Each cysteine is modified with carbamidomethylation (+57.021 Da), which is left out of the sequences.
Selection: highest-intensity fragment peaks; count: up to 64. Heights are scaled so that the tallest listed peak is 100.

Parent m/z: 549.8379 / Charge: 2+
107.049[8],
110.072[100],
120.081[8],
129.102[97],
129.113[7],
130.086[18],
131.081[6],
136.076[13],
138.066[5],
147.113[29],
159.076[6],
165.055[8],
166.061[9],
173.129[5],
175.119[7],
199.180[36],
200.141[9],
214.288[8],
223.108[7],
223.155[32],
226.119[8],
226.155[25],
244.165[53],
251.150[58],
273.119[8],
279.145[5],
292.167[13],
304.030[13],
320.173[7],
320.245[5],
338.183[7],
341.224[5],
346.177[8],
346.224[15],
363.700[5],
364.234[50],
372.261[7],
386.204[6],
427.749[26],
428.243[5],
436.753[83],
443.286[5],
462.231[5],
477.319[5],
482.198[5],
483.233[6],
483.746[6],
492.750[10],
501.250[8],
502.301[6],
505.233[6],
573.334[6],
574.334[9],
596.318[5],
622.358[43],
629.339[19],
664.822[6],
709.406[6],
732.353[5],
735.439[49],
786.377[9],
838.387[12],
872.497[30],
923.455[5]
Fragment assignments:
y1 +K	147.113
y2 +P	244.165
y3 +K	372.261
y5 +SY	622.358
y6 +L	735.439
y7 +H	872.497
y7²⁺	436.753
b3 +LIH	364.234
b4 +L	477.319
y1-H2O	129.102
y1-NH3	130.086
y2-H2O	226.155
y7-H2O²⁺	427.749
y7-NH3²⁺	428.243
b3-H2O	346.224
b6-H2O	709.406
a2	199.180
int(IH-CO)	223.155
int(IH)	251.150
int(YK)	292.167
int(HLS-H2O)	320.173
int(HLS)	338.183
Imm-H	110.072
Imm-Y	136.076
Possible sequences:
1. LIHLSYKPK - near certain, 99%
Modifications: none
Elemental formula: C53H87N13O12
Monoisotopic mass: 1097.6597 Da
Precursor mass error: +1.4 ppm
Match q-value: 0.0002
Protein's organism: Helicobacter cinaedi

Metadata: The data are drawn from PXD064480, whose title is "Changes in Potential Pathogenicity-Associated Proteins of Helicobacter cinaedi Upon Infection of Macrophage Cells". The sample was sourced from Helicobacter cinaedi CCUG 18818 = ATCC BAA-847. The sample: strain: ATCC BAA-847. The protease used was trypsin. Which instrument? Q Exactive HF.